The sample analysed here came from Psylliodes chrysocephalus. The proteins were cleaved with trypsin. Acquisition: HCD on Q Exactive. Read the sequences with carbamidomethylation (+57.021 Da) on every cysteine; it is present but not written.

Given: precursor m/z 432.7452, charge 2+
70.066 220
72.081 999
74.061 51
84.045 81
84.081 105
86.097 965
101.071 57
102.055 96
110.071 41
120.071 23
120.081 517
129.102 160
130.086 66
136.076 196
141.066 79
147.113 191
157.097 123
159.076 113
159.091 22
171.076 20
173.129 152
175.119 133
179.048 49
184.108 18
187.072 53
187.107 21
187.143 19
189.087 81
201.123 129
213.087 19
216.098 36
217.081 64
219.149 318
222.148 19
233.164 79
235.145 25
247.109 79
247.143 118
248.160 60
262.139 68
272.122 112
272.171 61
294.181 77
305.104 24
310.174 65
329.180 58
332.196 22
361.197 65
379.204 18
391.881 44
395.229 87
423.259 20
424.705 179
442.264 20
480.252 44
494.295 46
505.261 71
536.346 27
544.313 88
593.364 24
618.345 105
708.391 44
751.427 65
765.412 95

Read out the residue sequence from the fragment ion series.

The precursor's neutral mass is 863.476 Da, given m/z 432.7452 and charge 2+.

y ions: C-terminus first, starting mass water plus a proton (19.018):
y1 147.113: +128.095 = K
y2 294.181: +147.068 = F
y3 395.229: +101.048 = T
y4 494.295: +99.066 = V
y5 593.364: +99.069 = V
y6 708.391: +115.027 = D
y7 765.412: +57.021 = G
Last y ion to whole peptide (MH+): 99.07 = V

With a proton (1.007) as the starting point, the b ladder from the N-terminus reads:
b? 157.097: +156.090 = a gap consistent with R, or G + V
b? 272.122: +115.025 = D

VGDVVTFK is the matched peptide, and its calculated mass is 863.475 Da.

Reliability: 99%
Assignments:
ion	m/z
immonium V	72.08
immonium T	74.06
immonium K-NH3	84.08
immonium F	120.08
a2	129.10
y1-NH3	130.09
y1	147.11
b2	157.10
b3	272.12
y2	294.18
y3	395.23
y4	494.30
y5	593.36
y6	708.39
y7	765.41